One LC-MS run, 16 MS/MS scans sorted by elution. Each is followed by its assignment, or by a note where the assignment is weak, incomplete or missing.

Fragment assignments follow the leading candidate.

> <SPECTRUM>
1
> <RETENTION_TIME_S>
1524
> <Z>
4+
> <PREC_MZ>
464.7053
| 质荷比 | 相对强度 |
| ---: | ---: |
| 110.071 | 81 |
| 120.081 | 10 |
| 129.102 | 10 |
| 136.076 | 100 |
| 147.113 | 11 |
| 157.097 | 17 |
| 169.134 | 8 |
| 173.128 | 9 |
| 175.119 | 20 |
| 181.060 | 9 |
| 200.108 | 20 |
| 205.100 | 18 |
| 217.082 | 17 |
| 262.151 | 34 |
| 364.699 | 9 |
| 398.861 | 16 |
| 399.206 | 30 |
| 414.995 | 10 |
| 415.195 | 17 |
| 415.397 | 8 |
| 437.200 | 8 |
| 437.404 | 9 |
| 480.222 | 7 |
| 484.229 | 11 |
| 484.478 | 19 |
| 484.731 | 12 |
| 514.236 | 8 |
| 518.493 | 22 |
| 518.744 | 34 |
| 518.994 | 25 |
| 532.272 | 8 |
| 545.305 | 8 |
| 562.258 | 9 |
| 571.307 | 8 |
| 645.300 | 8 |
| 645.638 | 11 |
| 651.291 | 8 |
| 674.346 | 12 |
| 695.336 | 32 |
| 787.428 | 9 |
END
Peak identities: y1 (175.119), y2 (262.151), imm. H (110.071), imm. F (120.081), imm. Y (136.076)
Interpretation: LMADNYEDDHFRSSR
Confidence in the match: 0.60
Competing matches: another sequence or form (0.40)

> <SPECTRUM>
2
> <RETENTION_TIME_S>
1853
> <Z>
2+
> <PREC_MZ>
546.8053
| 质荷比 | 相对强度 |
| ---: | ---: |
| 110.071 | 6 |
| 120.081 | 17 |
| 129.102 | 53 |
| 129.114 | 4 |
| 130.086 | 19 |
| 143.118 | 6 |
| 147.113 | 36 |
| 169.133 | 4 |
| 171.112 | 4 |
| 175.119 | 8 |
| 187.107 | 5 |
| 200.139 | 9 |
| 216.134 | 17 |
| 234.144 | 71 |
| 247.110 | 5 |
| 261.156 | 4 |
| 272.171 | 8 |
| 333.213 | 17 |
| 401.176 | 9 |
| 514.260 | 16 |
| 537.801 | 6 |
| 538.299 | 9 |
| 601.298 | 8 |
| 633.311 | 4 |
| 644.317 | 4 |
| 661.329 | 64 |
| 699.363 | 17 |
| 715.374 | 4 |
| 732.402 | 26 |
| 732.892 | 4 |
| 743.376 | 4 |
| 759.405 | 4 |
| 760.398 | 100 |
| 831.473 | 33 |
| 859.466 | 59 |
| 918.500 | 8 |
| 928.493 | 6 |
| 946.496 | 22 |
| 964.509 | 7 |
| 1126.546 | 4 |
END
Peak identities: y1 (147.113), y2 (234.144), y3 (333.213), b3 (401.176), b4 (514.260), b5 (661.329), b6 (760.398), b7 (859.466), b8 (946.496), y1-H2O (129.102), y1-NH3 (130.086), y2-H2O (216.134), y8-H2O (918.500), b6-NH3 (743.376), b8-H2O (928.493), a1 (129.114), a6 (732.402), a7 (831.473), precursor-H2O^2+ (537.801), internal VS (187.107), imm. F (120.081)
Interpretation: REDLFVVSK
Confidence in the match: 0.99
Mods: none
Elemental formula: C49H81N13O15
Calculated monoisotopic mass: 1091.5975 Da
Protein's organism: Mus musculus

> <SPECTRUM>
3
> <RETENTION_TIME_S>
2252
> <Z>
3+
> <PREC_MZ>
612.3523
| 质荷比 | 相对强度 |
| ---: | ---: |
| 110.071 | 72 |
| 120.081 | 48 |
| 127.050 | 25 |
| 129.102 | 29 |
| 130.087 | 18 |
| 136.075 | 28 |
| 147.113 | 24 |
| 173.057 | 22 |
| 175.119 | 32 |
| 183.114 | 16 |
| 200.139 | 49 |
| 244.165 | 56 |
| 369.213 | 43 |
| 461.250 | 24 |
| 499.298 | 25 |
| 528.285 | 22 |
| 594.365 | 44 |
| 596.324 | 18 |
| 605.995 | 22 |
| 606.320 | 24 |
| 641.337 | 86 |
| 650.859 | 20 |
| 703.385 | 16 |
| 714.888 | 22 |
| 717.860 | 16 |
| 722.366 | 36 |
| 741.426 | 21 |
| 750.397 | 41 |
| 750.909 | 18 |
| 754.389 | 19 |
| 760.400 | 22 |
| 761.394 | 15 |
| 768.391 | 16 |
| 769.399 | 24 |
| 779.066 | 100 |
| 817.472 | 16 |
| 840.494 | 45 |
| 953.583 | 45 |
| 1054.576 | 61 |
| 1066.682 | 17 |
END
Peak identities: y1 (175.119), y6 (641.337), y7 (769.399), b6 (741.426), b7 (840.494), b8 (953.583), internal LRQT (499.298)
Interpretation: ILRQTEVLLQPNPSAR
Confidence in the match: 0.90
Mods: none
Elemental formula: C80H139N25O24
Calculated monoisotopic mass: 1834.0425 Da

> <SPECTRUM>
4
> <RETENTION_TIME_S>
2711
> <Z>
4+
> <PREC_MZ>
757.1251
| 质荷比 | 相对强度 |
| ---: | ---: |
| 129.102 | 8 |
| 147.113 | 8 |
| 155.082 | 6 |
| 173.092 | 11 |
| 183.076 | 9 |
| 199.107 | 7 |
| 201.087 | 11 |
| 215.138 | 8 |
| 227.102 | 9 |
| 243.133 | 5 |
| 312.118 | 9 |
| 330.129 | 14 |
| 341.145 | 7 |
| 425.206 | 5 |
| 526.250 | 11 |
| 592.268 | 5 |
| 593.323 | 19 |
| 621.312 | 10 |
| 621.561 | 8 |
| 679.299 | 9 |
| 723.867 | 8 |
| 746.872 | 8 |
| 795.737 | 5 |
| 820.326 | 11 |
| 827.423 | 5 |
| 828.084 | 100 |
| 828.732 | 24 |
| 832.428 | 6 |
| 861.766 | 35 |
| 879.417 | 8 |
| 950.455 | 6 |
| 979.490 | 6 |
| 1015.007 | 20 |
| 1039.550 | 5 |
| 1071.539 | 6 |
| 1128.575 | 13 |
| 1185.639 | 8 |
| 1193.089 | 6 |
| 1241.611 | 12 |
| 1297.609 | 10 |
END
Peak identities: y1 (147.113), y10 (1185.639), y10^2+ (593.323), y17^2+ (979.490), y18^2+ (1015.007), y19^2+ (1071.539), y20^2+ (1128.575), y21^2+ (1193.089), y21^3+ (795.737), y22^2+ (1241.611), y22^3+ (828.084), y23^3+ (861.766), b2 (201.087), b3 (330.129), y1-H2O (129.102), b2-H2O (183.076), b3-H2O (312.118), b4-H2O (425.206), b5-H2O (526.250), a2 (173.092), internal TP (199.107), internal LT (215.138), internal PE (227.102), internal EL (243.133), internal PEN (341.145)
Interpretation: EAELTPENIAAAREESEPEVKEDVIEK
Confidence in the match: 0.90
Mods: none
Elemental formula: C128H209N33O51
Calculated monoisotopic mass: 3024.4775 Da
Protein's organism: Mus musculus

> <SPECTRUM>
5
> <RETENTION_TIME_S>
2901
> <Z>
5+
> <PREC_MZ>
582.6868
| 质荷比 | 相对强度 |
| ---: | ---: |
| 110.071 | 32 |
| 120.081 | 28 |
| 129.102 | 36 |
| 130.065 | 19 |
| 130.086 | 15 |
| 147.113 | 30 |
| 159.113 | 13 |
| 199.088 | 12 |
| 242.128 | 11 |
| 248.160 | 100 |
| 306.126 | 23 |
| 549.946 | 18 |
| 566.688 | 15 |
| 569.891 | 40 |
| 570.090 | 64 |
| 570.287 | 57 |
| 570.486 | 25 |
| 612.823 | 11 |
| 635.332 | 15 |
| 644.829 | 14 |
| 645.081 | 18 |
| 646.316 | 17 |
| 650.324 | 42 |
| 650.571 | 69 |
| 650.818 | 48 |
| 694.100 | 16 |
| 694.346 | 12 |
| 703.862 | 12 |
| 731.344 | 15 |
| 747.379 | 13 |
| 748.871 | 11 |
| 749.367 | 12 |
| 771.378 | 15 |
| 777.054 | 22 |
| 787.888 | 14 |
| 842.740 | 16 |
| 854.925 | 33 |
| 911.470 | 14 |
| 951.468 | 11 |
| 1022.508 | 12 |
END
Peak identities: y1 (147.113), y2 (248.160), y10^2+ (635.332), y11^2+ (703.862), y12^2+ (747.379), y14^2+ (854.925), y14^3+ (570.287), y15^2+ (911.470), y1-H2O (129.102), y1-NH3 (130.086), a2 (306.126), precursor-CH4SO^5+ (569.891), imm. H (110.071), imm. F (120.081), precursor-CH4SO^5+ isotope (570.090)
Interpretation: M(+15.99)WENRQNLLSQSHAYQQFLRDTK
Confidence in the match: 0.90
Mods: oxidation on M1
Elemental formula: C126H193N39O39S
Calculated monoisotopic mass: 2908.4039 Da

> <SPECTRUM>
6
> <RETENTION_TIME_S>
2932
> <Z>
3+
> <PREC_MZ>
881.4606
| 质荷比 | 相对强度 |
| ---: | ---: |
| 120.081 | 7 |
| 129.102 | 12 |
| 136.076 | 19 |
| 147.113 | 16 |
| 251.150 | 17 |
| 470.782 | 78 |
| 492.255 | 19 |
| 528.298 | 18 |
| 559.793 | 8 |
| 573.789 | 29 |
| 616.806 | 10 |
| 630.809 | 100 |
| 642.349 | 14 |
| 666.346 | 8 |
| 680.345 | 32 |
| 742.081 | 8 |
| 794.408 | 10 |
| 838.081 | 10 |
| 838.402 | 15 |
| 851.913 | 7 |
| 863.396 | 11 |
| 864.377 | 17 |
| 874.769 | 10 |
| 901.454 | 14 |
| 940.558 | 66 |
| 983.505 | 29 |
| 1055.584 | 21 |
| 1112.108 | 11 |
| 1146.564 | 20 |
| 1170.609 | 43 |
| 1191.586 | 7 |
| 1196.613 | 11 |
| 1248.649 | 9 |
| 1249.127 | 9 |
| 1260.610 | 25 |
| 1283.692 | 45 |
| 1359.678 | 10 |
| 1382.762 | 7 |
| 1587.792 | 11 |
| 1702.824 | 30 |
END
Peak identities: y1 (147.113), y8 (940.558), y8^2+ (470.782), y9 (1055.584), y9^2+ (528.298), y10 (1170.609), y11 (1283.692), y11^2+ (642.349), y12 (1382.762), y21^2+ (1196.613), b2 (251.150), b9 (983.505), b9^2+ (492.255), b10 (1146.564), b10^2+ (573.789), b11 (1260.610), b11^2+ (630.809), b12 (1359.678), b12^2+ (680.345), b14 (1587.792), b15 (1702.824), b15^2+ (851.913), y1-H2O (129.102), imm. Y (136.076)
Interpretation: LHGVRDYAAYNVLDDPELRQGIK
Confidence in the match: 0.90
Mods: none
Elemental formula: C117H184N34O36
Calculated monoisotopic mass: 2641.3612 Da

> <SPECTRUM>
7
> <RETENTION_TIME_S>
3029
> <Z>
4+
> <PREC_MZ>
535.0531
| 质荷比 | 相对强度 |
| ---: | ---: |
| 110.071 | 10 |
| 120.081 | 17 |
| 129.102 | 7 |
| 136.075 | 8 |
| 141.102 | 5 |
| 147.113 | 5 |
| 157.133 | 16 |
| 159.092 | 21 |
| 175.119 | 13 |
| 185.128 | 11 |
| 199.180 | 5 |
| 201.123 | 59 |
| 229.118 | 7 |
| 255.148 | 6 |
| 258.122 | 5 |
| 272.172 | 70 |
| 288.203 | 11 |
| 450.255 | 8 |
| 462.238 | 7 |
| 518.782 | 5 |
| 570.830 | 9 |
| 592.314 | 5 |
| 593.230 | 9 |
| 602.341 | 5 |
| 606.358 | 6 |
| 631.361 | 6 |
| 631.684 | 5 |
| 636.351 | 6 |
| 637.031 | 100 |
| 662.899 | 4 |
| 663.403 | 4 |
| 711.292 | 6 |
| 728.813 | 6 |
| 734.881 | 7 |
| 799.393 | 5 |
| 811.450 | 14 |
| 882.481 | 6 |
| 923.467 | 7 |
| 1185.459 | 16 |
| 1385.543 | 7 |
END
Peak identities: y1 (175.119), y2 (288.203), y7^2+ (450.255), y9^2+ (570.830), y10^2+ (636.351), y16^3+ (637.031), b2 (229.118), y7-NH3 (882.481), a2 (201.123)
Interpretation: DIPARVTLMQLPTRQEIR
Confidence in the match: 0.90
Mods: none
Elemental formula: C92H161N29O27S
Calculated monoisotopic mass: 2136.1837 Da

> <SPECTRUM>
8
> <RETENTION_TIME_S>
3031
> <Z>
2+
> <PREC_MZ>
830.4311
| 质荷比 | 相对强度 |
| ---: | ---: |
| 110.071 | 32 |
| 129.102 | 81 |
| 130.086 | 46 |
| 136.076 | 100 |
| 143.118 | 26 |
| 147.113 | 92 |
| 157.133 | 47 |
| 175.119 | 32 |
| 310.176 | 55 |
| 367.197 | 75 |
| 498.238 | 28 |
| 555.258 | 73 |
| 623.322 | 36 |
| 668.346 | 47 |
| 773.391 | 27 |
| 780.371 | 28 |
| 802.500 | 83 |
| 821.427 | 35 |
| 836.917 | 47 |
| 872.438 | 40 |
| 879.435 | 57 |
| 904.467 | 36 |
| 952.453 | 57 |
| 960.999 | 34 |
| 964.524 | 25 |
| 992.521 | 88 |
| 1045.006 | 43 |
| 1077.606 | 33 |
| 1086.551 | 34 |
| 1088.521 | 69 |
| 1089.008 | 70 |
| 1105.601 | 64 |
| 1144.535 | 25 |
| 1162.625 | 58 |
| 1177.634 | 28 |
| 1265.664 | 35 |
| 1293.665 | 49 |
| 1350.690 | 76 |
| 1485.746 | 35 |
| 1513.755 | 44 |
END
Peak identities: y1 (147.113), y2 (310.176), y3 (367.197), y4 (498.238), y5 (555.258), y6 (668.346), y11 (1177.634), b6 (780.371), b7 (879.435), b8 (992.521), b9 (1105.601), b10 (1162.625), b11 (1293.665), b12 (1350.690), b13 (1513.755), y1-H2O (129.102), y1-NH3 (130.086), a8 (964.524), a9 (1077.606), a11 (1265.664), a13 (1485.746), precursor-H2O^2+ (821.427), imm. Y (136.076)
Interpretation: YYRAPEVILGMGYK
Confidence in the match: 0.99
Mods: none
Elemental formula: C78H118N18O20S
Calculated monoisotopic mass: 1658.8490 Da

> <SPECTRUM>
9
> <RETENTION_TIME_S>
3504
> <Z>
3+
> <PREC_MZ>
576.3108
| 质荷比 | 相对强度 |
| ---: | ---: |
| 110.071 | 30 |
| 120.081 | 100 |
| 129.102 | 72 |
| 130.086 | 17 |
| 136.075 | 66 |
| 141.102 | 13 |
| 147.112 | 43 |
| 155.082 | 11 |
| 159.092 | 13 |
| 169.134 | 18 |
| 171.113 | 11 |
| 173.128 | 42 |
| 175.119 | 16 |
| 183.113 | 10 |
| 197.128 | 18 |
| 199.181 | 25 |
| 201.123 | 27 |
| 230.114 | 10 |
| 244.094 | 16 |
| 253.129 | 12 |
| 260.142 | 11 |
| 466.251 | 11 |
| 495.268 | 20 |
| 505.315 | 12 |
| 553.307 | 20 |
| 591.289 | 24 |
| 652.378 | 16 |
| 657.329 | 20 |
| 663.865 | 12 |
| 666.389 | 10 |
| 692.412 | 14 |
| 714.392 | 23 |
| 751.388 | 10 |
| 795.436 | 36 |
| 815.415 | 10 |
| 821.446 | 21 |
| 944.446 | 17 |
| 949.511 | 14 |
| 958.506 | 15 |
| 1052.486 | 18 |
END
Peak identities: y1 (147.112), y4 (505.315), y5 (652.378), y10^2+ (663.865), y11^2+ (714.392), y1-H2O (129.102), y1-NH3 (130.086), b8-H2O (944.446), imm. F (120.081)
Interpretation: EGLTERFELFVMKK
Confidence in the match: 0.90
Mods: none
Elemental formula: C79H127N19O22S
Calculated monoisotopic mass: 1725.9124 Da

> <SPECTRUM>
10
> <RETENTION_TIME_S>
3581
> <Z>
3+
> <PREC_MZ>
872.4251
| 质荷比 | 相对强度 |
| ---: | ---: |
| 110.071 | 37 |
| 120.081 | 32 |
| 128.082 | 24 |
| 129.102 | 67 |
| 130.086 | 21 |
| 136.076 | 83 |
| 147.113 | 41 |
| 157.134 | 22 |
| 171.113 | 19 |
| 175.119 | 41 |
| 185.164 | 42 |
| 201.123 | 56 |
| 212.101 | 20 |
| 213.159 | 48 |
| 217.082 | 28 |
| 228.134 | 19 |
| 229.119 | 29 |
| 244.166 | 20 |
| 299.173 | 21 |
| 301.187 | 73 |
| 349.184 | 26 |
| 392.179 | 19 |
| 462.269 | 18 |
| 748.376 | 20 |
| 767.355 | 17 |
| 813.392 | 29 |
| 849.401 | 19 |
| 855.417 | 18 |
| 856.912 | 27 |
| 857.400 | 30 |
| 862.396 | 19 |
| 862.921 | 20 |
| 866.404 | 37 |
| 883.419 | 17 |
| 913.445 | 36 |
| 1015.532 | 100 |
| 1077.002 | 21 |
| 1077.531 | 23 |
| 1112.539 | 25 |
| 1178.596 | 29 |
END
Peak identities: y1 (147.113), y6 (748.376), y9 (1015.532), y10 (1178.596), y15^2+ (813.392), y16^2+ (856.912), y17^2+ (913.445), y21^2+ (1112.539), b2 (229.119), b3 (392.179), y1-H2O (129.102), y1-NH3 (130.086), a2 (201.123), precursor-H2O^3+ (866.404), internal GI (171.113), internal VL-CO (185.164), internal VL (213.159), imm. Y (136.076)
Interpretation: DLYANNVLSGGTTMYPGIADRMQK
Confidence in the match: 0.90
Mods: none
Elemental formula: C112H179N31O37S2
Calculated monoisotopic mass: 2614.2520 Da

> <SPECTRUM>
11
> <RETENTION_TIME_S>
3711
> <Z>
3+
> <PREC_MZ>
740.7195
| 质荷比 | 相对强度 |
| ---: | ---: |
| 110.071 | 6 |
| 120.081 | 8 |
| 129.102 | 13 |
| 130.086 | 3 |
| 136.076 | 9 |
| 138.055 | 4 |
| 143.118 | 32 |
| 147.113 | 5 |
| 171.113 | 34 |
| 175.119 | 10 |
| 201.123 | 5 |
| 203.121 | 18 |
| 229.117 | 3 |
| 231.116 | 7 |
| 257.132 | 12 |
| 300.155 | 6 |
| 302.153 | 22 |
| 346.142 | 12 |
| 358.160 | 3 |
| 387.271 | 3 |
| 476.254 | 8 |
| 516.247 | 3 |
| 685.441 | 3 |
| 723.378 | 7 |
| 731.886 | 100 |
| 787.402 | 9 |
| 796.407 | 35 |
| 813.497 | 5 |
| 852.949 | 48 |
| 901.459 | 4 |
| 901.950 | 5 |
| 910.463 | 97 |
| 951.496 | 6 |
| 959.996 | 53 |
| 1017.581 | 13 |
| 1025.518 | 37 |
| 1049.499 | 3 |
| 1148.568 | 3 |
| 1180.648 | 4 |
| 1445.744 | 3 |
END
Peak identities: y1 (175.119), y8 (951.496), y8^2+ (476.254), y13^2+ (731.886), y14^2+ (796.407), y15^2+ (852.949), y16^2+ (910.463), y17^2+ (959.996), y18^2+ (1025.518), b2 (171.113), b3 (302.153), b5 (516.247), y9-NH3 (1049.499), y10-NH3 (1148.568), y13-NH3 (1445.744), y14-H2O^2+ (787.402), y16-H2O^2+ (901.459), y16-NH3^2+ (901.950), a2 (143.118), internal TV (201.123), internal VM-CO (203.121), internal DL (229.117), internal VM (231.116), internal MVD (346.142), internal DLE (358.160), imm. Y (136.076)
Interpretation: AVMVDLEPTVVDEVRAGTYR
Confidence in the match: 0.90
Mods: none
Elemental formula: C96H158N26O32S
Calculated monoisotopic mass: 2219.1256 Da
Protein's organism: Mus musculus

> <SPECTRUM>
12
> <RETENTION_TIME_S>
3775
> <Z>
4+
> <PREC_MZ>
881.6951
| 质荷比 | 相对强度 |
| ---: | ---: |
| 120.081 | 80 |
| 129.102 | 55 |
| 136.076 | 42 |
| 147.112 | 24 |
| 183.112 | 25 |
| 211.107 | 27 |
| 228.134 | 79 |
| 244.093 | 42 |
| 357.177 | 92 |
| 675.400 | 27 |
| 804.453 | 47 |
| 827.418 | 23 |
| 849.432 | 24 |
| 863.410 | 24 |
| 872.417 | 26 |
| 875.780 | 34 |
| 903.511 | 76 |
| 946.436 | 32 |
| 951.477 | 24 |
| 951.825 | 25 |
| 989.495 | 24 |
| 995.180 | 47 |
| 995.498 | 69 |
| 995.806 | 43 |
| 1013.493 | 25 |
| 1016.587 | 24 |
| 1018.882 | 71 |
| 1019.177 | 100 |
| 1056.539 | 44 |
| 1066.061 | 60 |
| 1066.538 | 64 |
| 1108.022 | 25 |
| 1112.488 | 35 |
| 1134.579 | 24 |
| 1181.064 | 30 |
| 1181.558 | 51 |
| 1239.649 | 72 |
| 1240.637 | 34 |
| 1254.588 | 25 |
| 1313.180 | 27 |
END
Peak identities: y1 (147.112), y6 (675.400), y7 (804.453), y8 (903.511), y9 (1016.587), y18^2+ (1066.061), y19^2+ (1134.579), y21^2+ (1239.649), y22^2+ (1313.180), y22^3+ (875.780), y27^3+ (1056.539), b2 (228.134), b3 (357.177), b20^2+ (1181.064), b21^2+ (1254.588), y1-H2O (129.102), b2-NH3 (211.107), internal NE (244.093), imm. F (120.081), b20^2+ isotope (1181.558)
Interpretation: LNELADQDFPLHPRENDQLDFIVETEGLKK
Confidence in the match: 0.90
Mods: none
Elemental formula: C156H243N41O52
Calculated monoisotopic mass: 3522.7631 Da

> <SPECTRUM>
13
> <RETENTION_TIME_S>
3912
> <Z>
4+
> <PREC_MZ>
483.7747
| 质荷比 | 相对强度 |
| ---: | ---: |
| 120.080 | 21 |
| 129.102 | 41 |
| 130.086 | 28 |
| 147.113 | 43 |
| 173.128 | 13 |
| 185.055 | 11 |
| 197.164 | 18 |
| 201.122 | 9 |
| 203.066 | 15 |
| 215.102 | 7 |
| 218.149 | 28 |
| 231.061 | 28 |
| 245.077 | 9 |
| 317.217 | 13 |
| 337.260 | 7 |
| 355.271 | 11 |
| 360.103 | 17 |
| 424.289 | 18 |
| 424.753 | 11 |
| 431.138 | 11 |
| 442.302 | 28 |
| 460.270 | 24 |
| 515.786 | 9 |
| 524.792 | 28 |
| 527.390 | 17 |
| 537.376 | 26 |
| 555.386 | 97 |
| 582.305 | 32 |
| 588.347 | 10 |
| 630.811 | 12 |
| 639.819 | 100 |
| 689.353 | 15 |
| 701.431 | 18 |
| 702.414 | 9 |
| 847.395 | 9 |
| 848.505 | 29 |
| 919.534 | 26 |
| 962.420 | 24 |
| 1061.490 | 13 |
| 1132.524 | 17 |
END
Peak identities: y1 (147.113), y2 (218.149), y3 (317.217), y5 (588.347), y6 (701.431), y7 (848.505), y7^2+ (424.753), y8 (919.534), y8^2+ (460.270), y9^2+ (524.792), y10^2+ (582.305), y11^2+ (639.819), y12^2+ (689.353), b3 (355.271), b4 (442.302), b5 (555.386), y1-H2O (129.102), y1-NH3 (130.086), y2-NH3 (201.122), y9-H2O^2+ (515.786), y11-H2O^2+ (630.811), b3-H2O (337.260), b4-H2O (424.289), b5-H2O (537.376), a5 (527.390), internal DD-CO (203.066), internal VD (215.102), internal DD (231.061), internal DE (245.077), internal DDE (360.103), internal DDEA (431.138), imm. F (120.080)
Interpretation: KLLSLVDDEAFIRDVAK
Confidence in the match: 0.99
Mods: none
Elemental formula: C87H146N22O27
Calculated monoisotopic mass: 1931.0728 Da
Protein's organism: Mus musculus

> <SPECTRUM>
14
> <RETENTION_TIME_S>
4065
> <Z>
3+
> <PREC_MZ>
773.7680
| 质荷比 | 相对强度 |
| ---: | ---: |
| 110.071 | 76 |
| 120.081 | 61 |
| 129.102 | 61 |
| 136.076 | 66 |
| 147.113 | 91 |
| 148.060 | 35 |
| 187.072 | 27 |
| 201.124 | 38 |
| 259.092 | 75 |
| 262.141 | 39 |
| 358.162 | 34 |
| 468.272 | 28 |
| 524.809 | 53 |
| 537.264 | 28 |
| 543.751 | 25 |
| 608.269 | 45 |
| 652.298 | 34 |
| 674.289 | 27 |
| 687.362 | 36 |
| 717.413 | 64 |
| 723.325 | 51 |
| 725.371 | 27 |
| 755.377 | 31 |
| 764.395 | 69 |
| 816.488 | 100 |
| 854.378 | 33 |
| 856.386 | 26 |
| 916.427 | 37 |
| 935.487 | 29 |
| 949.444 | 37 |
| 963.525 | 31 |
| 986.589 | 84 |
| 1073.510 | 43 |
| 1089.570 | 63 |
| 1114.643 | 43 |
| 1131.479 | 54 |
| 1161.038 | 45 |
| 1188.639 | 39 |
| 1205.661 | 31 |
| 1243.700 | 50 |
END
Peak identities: y1 (147.113), y7 (717.413), y8 (816.488), y10 (986.589), y11 (1114.643), y12 (1243.700), b8 (963.525), b10 (1205.661), y1-H2O (129.102), b10-NH3 (1188.639), b12-NH3^2+ (687.362), imm. Y (136.076)
Interpretation: RSIKYDSLLEQGLVEAALVSK
Confidence in the match: 0.90
Mods: none
Elemental formula: C103H175N27O33
Calculated monoisotopic mass: 2318.2846 Da

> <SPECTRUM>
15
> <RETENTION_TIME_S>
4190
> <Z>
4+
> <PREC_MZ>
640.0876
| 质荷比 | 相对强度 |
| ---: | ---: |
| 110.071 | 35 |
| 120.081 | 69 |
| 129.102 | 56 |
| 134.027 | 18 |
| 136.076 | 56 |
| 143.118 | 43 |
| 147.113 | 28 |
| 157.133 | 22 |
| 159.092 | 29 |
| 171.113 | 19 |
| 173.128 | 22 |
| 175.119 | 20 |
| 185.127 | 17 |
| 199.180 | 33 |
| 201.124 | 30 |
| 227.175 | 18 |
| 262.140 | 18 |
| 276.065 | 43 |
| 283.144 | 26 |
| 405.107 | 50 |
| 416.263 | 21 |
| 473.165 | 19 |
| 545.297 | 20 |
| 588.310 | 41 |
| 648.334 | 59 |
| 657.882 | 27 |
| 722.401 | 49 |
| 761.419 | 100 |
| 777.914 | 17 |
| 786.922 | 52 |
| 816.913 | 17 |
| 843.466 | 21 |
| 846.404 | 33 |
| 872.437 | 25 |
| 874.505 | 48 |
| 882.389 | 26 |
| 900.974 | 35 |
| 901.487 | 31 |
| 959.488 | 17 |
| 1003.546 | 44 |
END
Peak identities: y1 (175.119), y4 (416.263), y6 (588.310), y13^2+ (657.882), y14^2+ (722.401), y15^2+ (786.922), y16^2+ (843.466), y17^2+ (900.974), b2 (227.175), b9 (872.437), y15-H2O^2+ (777.914), a2 (199.180)
Interpretation: ILGADTSVDLEETGRVLSIGDGIAR
Confidence in the match: 0.90
Mods: none
Elemental formula: C108H185N31O40
Calculated monoisotopic mass: 2556.3395 Da

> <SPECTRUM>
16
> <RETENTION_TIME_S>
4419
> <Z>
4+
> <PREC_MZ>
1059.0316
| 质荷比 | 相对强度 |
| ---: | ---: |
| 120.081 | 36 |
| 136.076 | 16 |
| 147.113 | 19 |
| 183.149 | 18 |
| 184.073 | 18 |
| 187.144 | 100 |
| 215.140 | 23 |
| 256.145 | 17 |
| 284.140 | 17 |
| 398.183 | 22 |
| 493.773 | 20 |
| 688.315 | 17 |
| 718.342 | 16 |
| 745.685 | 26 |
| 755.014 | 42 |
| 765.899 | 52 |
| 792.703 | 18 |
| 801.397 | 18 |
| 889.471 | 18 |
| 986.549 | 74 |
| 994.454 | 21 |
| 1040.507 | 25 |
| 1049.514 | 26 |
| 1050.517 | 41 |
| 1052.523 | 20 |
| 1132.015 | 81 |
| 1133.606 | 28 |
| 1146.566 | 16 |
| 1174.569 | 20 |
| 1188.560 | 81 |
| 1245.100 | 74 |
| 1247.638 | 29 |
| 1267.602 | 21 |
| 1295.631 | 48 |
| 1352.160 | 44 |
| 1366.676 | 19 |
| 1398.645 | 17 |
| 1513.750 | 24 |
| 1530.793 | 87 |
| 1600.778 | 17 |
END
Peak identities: y1 (147.113), y8 (986.549), y8^2+ (493.773), y9 (1133.606), y10 (1247.638), y12 (1530.793), y12^2+ (765.899), b2 (215.140), b13 (1513.750), b23^2+ (1295.631), b24^2+ (1352.160), a2 (187.144), internal PW-CO (256.145), internal PW (284.140), internal PWN (398.183), imm. F (120.081), imm. Y (136.076)
Interpretation: TIPIDGDFFSYTRHEPVGVC(+57.02)GQIIPWNFPLLMQAWK
Confidence in the match: 0.60
Competing matches: another sequence or form (0.40)

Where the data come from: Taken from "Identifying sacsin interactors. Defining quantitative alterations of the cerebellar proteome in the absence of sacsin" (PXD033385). The study's record names Homo sapiens and Mus musculus. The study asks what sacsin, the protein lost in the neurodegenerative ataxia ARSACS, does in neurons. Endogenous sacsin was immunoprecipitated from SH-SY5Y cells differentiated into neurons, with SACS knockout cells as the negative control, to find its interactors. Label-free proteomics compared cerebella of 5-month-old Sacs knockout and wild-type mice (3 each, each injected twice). Recorded for this sample: strain: C57BL/6; material: cerebellum; genotype: wild type; extract: whole tissue lysate (8 M urea); method: Orbitrap Exploris 480. Digested with trypsin. For these spectra the fragmentation method was HCD.